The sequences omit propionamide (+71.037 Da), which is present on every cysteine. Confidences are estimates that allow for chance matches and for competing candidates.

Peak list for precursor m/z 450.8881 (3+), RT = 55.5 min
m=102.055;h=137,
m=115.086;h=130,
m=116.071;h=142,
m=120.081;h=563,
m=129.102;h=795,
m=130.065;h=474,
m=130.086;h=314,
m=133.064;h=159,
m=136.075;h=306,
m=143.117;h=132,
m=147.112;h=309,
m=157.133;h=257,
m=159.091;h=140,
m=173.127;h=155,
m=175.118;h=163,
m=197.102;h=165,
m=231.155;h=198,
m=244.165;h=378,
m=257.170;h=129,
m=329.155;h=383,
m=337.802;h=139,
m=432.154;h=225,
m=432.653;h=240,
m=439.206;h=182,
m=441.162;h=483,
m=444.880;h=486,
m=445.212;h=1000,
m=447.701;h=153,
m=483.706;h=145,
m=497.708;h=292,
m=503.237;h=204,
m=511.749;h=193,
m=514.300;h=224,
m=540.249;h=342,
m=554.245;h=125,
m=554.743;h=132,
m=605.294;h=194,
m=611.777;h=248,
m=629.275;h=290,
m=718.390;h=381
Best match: GRDWNVDLIPK plus a calcium ion in place of two protons (+37.947 Da), site not determined (confidence 90%)
Fragment matches: {"445.212": "prec-NH3+++", "129.102": "y_1-H2O+", "444.880": "prec-H2O+++", "441.162": "b_7++", "329.155": "b_3+", "244.165": "y_2+", "130.086": "y_1-NH3+", "147.112": "y_1+", "497.708": "b_8++", "629.275": "b_5+", "432.653": "b_7-NH3++", "432.154": "b_7-H2O++", "503.237": "y_8-NH3++", "605.294": "y_5-H2O+", "511.749": "y_8++", "197.102": "b_2-NH3+", "159.091": "immonium W", "554.743": "b_9++ iso1", "554.245": "b_9++"}

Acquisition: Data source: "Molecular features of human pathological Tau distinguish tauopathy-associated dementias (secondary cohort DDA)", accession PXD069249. The biological material was derived from Homo sapiens. Brain homogenised, sarkosyl-insoluble fraction isolated, FASP digestion with trypsin, C18 desalting; nanoLC (120 min gradient, C18) on Q Exactive, label-free DDA with HCD. Enzyme used for proteolysis: trypsin. The fragmentation method was HCD, and the measurements were made on Q Exactive HF.